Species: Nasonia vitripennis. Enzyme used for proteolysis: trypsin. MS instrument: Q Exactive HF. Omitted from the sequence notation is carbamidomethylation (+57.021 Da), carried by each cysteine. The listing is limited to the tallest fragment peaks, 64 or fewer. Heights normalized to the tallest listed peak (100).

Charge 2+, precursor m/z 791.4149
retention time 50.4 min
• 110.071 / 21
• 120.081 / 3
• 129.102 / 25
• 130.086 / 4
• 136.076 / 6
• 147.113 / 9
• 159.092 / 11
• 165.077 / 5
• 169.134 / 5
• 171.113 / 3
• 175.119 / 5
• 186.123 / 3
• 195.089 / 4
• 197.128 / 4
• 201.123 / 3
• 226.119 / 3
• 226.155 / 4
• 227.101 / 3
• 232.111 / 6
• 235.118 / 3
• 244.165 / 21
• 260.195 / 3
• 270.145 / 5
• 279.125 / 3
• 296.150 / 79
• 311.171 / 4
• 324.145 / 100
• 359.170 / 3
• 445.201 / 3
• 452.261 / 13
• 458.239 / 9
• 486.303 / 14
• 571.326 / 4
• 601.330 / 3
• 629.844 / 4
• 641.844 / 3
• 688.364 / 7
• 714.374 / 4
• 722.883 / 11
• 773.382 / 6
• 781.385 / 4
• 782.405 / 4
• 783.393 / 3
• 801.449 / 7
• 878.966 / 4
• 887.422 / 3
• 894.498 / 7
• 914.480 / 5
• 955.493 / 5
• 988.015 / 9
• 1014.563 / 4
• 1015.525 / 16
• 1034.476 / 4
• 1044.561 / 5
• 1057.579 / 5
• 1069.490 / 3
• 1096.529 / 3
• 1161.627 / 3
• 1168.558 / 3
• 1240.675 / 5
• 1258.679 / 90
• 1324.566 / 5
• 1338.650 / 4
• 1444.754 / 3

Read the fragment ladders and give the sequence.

The neutral mass is 1580.815 Da for the 2+ precursor at m/z 791.4149.

Reading the y ions from the C-terminus, with water plus a proton (19.018) as the start:
y1 147.113: +128.095 = K
y2 244.165: +97.052 = P
y(n) 486.303: +242.138 = a gap that fits E + L/I, or K + N (order open)
y(n) 601.330: +115.027 = D
y(n) 688.364: +87.034 = S
y(n) 801.449: +113.085 = L/I
y(n) 1014.563: +213.114 = a gap that fits G + R, or N + V (order open)
y(n) 1161.627: +147.064 = F
y(n) 1258.679: +97.052 = P
y(n) 1444.754: +186.075 = W
Gap from the last y ion to MH+: 137.07 = H

b series, reading in from the N-terminus, initial value a proton (1.007):
b2 324.145: +323.138 = a gap that fits H + W (order open)
b(n) 781.385: +457.240 = an unassigned stretch
b(n) 1096.529: +315.144 = an unassigned stretch
b(n) 1338.650: +242.121 = a gap that fits E + L/I, or K + N, or N + Q (order open)
Between the last b ion and the whole peptide (MH+ - H2O): 225.16 = a gap that fits K + P (order open)

That gives HWPF[213.114 Da]LSD[242.121 Da]PK; these steps do not settle the rest. L = Leu or Ile.

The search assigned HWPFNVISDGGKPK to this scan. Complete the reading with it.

Gap 213.114 -> NV (213.111)
Gap 242.121 -> GGK (242.138)
The peptide's calculated mass is 1580.810 Da.

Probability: 99%
Ion assignments: 324.145 b2; 1258.679 y12; 296.150 a2; 129.102 y1-H2O; 244.165 y2; 110.071 imm H; 486.303 y5; 722.883 y13^2+; 159.092 imm W; 458.239 int PFNV; 147.113 y1; 688.364 y7; 801.449 y8; 1240.675 y12-H2O; 1338.650 b12; 781.385 b6; 130.086 y1-NH3; 226.155 y2-H2O; 1014.563 y10; 629.844 y12^2+; 714.374 y13-NH3^2+; 782.405 p-H2O^2+; 571.326 int PFNVI; 1161.627 y11; 120.081 imm F; 1096.529 b9; 1444.754 y13; 359.170 int PFN; 201.123 int IS; 186.123 int GK; 601.330 y6